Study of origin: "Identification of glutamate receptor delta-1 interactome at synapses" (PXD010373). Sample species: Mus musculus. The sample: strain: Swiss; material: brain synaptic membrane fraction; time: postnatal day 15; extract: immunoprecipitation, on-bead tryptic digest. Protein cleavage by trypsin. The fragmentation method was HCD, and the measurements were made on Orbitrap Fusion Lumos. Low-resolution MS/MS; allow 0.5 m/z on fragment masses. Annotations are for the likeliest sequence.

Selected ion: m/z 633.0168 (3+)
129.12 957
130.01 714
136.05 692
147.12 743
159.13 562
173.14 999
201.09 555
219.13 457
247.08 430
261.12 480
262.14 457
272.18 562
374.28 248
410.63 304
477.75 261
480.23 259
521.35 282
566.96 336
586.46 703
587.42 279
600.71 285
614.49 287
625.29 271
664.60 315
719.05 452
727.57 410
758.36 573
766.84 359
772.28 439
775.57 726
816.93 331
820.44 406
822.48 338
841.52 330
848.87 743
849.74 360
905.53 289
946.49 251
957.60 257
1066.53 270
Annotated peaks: 147.12 (y1 +K), 261.12 (y3 +GG), 374.28 (y4 +L), 820.44 (y7 +PWY), 957.60 (y8 +H), 848.87 (y14++), 201.09 (b2 +LS), 129.12 (y1-H2O), 173.14 (a2), 136.05 (Imm-Y), 159.13 (Imm-W)
Call: LSLEQIQKHPWYLGGK
Conf.: confident, 99%
Modified residues: none | Theoretical neutral mass: 1896.0258 Da | Error: +1.5 ppm | Backbone bonds with an ion: 6 of 15 | Protein's organism: Mus musculus | Observed mass: 1896.029 Da